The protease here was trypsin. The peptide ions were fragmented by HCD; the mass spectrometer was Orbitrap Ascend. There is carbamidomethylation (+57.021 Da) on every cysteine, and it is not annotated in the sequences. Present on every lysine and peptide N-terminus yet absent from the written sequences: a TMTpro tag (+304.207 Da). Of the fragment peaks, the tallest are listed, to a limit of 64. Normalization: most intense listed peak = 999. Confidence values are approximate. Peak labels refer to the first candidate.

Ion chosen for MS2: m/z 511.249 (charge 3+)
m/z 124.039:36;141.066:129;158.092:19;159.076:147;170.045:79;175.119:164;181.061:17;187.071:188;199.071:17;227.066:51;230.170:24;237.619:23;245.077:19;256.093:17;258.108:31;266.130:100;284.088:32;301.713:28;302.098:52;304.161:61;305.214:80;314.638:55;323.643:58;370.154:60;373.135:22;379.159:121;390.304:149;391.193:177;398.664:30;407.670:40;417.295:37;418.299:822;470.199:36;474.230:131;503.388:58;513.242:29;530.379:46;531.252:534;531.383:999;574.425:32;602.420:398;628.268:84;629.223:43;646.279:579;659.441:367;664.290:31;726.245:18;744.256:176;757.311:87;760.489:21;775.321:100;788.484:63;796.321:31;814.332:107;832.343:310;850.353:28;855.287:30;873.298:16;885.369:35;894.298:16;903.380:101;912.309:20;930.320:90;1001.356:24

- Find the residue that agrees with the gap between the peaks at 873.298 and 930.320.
  Gap: 57.022 | Match: glycine (G) | Residue mass: 57.021

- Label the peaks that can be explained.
  158.09 (y(1)-NH3), 159.08 (int. GE-CO), 175.12 (y(1)), 187.07 (int. GE), 227.07 (int. ED-H2O), 237.62 (y(4)-H3PO4++), 245.08 (int. ED), 258.11 (int. AGE), 266.13 (y(5)-H3PO4++), 284.09 (int. GED-H2O), 302.10 (int. GED), 304.16 (y(2)), 305.21 (whole tag), 323.64 (y(6)-H3PO4++), 373.14 (int. AGED), 390.30 (a(1)), 391.19 (y(3)), 418.30 (b(1)), 474.23 (y(4)-H3PO4), 503.39 (a(2)), 531.25 (y(5)-H3PO4), 531.38 (b(2)), 574.43 (a(3)), 602.42 (b(3)), 629.22 (y(5)), 646.28 (y(6)-H3PO4), 659.44 (b(4)), 726.25 (y(6)-H2O), 744.26 (y(6)), 760.49 (a(5)), 775.32 (y(7)-H3PO4), 788.48 (b(5)), 832.34 (y(8)-H3PO4), 855.29 (y(7)-H2O), 873.30 (y(7)), 903.38 (y(9)-H3PO4), 912.31 (y(8)-H2O), 930.32 (y(8)), 1001.36 (y(9))

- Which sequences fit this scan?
  1. LLAGEDGT(ph)SER (95%)